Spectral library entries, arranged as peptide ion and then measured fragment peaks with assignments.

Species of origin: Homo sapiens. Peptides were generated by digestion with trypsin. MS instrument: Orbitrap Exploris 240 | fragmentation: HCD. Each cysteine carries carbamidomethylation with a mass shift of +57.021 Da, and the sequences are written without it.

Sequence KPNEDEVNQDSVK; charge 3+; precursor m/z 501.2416
peak 129.102 100 (y1-H2O)
peak 147.112 39 (y1)
peak 158.661 9
peak 181.098 22
peak 199.108 10
peak 203.104 9
peak 226.155 25 (b2)
peak 228.071 42
peak 240.136 12
peak 272.172 16
peak 313.186 12
peak 323.170 10 (b3-NH3)
peak 331.198 38
peak 383.691 12
peak 400.235 15
peak 416.737 45
peak 445.168 10 (int. NQDS)
peak 448.240 25 (y4)
peak 471.237 11
peak 494.931 11
peak 529.270 16
peak 541.336 16
peak 567.252 13 (b5-NH3)
peak 571.810 13
peak 576.299 20 (y5)
peak 584.270 28 (b5)
peak 644.298 65
peak 673.318 25 (y6-NH3)
peak 690.345 80 (y6)
peak 713.310 77 (b6)
peak 789.420 12 (y7)
peak 812.376 15 (b7)
Confidence: 0.99

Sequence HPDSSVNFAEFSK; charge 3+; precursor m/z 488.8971
peak 120.081 100 (imm(F))
peak 120.092 4
peak 129.102 17 (y1-H2O)
peak 130.087 6 (y1-NH3)
peak 147.113 21 (y1)
peak 173.091 3 (int. AE-CO)
peak 191.118 4 (int. FA-CO)
peak 201.087 7 (int. AE)
peak 214.120 4 (int. VN)
peak 216.134 9 (y2-H2O)
peak 217.097 6
peak 219.113 5 (int. FA)
peak 228.065 11
peak 234.125 6 (int. NF-CO)
peak 234.147 33 (y2)
peak 235.119 33 (b2)
peak 245.092 4
peak 249.122 4
peak 253.111 10
peak 262.118 8 (int. NF)
peak 272.123 3
peak 303.138 5 (b6-H2O 2+)
peak 312.145 4 (b6 2+)
peak 316.168 3
peak 317.219 5
peak 332.136 18 (b3-H2O)
peak 333.151 3
peak 348.156 9 (int. FAE)
peak 350.148 4 (b3)
peak 363.204 3 (y3-H2O)
peak 369.143 7
peak 381.213 35 (y3)
peak 400.984 3
peak 404.681 10
peak 418.996 4
peak 419.167 6 (b4-H2O)
peak 420.186 7
peak 437.177 9 (b4)
peak 445.170 3
peak 462.201 5 (int. NFAE)
peak 470.184 4
peak 478.203 6
peak 492.245 16 (y4-H2O)
peak 496.216 4 (a5)
peak 506.199 58 (b5-H2O)
peak 508.213 5
peak 510.256 41 (y4)
peak 524.209 62 (b5)
peak 563.289 3
peak 577.271 7
peak 581.292 57 (y5)
peak 587.256 5
peak 595.286 8 (a6)
peak 597.286 4
peak 605.268 18 (b6-H2O)
peak 623.279 22 (b6)
peak 719.313 12 (b7-H2O)
peak 720.306 5
peak 728.359 30 (y6)
peak 737.320 32 (b7)
peak 825.378 15 (y7-NH3)
peak 842.406 24 (y7)
peak 884.392 3 (b8)
peak 938.398 4 (b9-NH3)
Confidence: 0.99